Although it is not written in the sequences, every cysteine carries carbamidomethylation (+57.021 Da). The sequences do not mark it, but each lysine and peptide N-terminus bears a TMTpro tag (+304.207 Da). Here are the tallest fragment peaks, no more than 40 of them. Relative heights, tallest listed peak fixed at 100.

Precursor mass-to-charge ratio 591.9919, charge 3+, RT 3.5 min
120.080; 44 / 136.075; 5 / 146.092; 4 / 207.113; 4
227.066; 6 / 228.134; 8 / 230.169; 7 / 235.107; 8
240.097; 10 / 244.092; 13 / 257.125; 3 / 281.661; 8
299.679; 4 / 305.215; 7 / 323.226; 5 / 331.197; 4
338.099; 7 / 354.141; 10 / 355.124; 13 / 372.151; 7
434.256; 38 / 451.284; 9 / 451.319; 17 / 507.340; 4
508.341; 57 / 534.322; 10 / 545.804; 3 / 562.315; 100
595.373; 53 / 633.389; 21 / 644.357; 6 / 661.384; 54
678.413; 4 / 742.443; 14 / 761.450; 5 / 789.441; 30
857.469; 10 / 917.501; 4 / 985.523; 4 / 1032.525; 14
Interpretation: EQVQQDFSGK [near certain, 99%]
Theoretical neutral mass: 1772.9554 Da
Precursor mass error: -0.9 ppm
Cleavages seen: 9 of 9
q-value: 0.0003
Protein match: Ankyrin-2 (ANK2, Q01484)
Neutral mass: 1772.954 Da
Fragment ions: 562.315 (b2); 508.341 (y2); 661.384 (b3); 595.373 (y3); 120.080 (immonium F); 434.256 (b1); 789.441 (b4); 633.389 (a3); 451.319 (y1); 1032.525 (b6); 742.443 (y4); 244.092 (int QD); 857.469 (y5); 534.322 (a2); 228.134 (int QV); 235.107 (int FS); 305.215 (whole tag); 372.151 (int QQD); 644.357 (b3-NH3); 761.450 (a4); 207.113 (int FS-CO); 917.501 (b5); 985.523 (y6); 257.125 (int QQ)

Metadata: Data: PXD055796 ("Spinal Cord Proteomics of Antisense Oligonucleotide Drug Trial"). The sample was taken from Homo sapiens. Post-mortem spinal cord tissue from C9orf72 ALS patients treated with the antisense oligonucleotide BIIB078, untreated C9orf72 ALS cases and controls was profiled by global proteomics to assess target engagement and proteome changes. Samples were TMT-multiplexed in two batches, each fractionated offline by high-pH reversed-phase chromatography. Recorded for this sample: run type: fraction series; material: spinal cord tissue; extract: high-pH reversed-phase peptide fraction; fraction: 62. The digestion used trypsin. Tandem mass spectra were obtained on Orbitrap Astral by means of HCD fragmentation.